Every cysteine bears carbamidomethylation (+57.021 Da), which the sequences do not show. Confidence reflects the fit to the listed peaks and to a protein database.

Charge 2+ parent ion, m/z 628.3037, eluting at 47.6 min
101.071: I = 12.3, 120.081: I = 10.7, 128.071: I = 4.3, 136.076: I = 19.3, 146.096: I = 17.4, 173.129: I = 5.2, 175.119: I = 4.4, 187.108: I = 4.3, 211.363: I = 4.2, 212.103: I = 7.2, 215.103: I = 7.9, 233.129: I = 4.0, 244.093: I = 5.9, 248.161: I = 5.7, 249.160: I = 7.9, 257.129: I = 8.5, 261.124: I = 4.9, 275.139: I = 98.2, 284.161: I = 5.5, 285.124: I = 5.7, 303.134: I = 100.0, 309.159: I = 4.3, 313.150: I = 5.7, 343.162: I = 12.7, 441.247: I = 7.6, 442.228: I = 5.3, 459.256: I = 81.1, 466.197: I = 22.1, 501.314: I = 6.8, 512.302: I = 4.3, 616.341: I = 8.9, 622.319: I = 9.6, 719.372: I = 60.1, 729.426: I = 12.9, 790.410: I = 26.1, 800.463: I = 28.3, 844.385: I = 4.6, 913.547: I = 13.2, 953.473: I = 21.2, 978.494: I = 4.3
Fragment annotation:
| m/z | ion |
|---|---|
| 120.081 | imm F |
| 128.071 | a1 |
| 136.076 | imm Y |
| 212.103 | internal PN |
| 233.129 | internal PY-CO |
| 248.161 | y2 |
| 261.124 | internal PY |
| 275.139 | a2 |
| 285.124 | b2-H2O |
| 303.134 | b2 |
| 313.150 | internal PNT |
| 441.247 | y4-H2O |
| 442.228 | y4-NH3 |
| 459.256 | y4 |
| 466.197 | b3 |
| 622.319 | y5 |
| 719.372 | y6 |
| 790.410 | y7 |
| 953.473 | y8 |
Proposed peptide: (+26)-EFYAPYPNTK, probability 90%
Modifications: an acetaldehyde adduct on the N-terminus; Bonds covered: 6 of 9; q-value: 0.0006; Source protein: Phycobiliprotein ApcE (apcE, Q55544); Taxon: Synechocystis sp.; Order not fixed by the main ion series: E1-F2, P7-N8, T9-K10

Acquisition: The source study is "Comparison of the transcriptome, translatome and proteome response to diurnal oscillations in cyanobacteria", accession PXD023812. The sample was sourced from Synechocystis sp. PCC 6803 substr. GT-I. Conditions of this sample: strain: PCC 6803 substrain GT-I; material: cells; medium: BG-11; setting: turbidostat photobioreactor, artificial day-night light regime, 7% CO2. Proteins were subjected to digestion with trypsin. Acquisition details: instrument Q Exactive HF, fragmentation HCD.